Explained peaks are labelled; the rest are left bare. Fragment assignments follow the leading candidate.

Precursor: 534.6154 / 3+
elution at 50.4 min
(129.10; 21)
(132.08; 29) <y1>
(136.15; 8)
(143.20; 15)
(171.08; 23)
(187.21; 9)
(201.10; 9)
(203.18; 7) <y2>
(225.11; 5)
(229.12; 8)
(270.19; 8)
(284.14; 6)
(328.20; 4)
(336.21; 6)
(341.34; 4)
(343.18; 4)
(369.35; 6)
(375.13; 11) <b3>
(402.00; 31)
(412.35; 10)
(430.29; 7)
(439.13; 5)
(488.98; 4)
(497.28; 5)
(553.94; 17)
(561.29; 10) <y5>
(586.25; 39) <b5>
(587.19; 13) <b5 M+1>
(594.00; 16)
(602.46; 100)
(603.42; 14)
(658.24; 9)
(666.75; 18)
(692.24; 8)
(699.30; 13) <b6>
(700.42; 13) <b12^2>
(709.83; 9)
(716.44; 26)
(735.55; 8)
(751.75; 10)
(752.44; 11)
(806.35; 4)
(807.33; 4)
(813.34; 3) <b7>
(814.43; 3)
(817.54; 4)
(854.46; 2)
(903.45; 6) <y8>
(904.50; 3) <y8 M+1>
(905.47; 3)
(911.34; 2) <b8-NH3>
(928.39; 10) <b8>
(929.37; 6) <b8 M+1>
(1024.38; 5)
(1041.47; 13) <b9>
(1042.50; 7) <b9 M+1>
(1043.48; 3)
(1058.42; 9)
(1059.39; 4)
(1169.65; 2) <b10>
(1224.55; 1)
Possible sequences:
* SRMPNLNDLKETAL | 0.99
Formula: C67H116N20O23S | Monoisotopic mass: 1600.8243 Da | Bonds covered: 9 of 13 | Protein match: Cyclin-dependent kinase-like 5 (Cdkl5, A0A0G2JGW6) | Location: 947-960 | Taxon: Mus musculus | Precursor neutral mass: 1600.824 Da

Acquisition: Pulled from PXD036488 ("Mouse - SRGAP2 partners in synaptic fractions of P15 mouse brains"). Material from Mus musculus was analysed. Recorded for this sample: strain: Swiss; material: brain synaptic membrane fraction; time: postnatal day 15; extract: co-immunoprecipitation, on-bead tryptic digest. Proteolytic enzyme: trypsin. MS/MS on Orbitrap Fusion, fragmentation by HCD. Fragment m/z values are accurate only to about 0.5.